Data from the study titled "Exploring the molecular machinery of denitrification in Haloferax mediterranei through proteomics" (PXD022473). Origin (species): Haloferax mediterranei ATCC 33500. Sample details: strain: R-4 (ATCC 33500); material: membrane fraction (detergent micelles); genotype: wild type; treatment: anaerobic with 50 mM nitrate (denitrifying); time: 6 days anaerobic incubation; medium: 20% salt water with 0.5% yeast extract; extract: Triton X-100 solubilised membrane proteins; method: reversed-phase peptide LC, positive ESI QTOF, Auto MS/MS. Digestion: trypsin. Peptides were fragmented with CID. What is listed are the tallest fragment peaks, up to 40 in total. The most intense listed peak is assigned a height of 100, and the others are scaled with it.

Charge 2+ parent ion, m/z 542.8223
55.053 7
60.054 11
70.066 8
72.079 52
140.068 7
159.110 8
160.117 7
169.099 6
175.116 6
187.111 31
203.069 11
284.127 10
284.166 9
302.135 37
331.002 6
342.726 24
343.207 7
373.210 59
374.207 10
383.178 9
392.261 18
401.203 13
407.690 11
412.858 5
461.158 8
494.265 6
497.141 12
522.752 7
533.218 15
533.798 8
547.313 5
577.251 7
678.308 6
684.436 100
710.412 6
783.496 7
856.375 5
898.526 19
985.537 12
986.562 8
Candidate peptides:
* VSDVPVLTVR (prob. 99%)
Modified residues: none; Elemental formula: C48H85N13O15; Monoisotopic mass: 1083.6288 Da; Matched intensity: 67%; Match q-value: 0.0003; Observed mass: 1083.630 Da
Assigned peaks:
- y1, 175.12
- y6, 684.44
- y6 2+, 342.73
- y7, 783.50
- y7 2+, 392.26
- y8, 898.53
- b2, 187.11
- b3, 302.14
- b4, 401.20
- b7, 710.41
- b2-H2O, 169.10
- b3-H2O, 284.13
- a2, 159.11
- a4, 373.21
- imm. P, 70.07
- imm. V, 72.08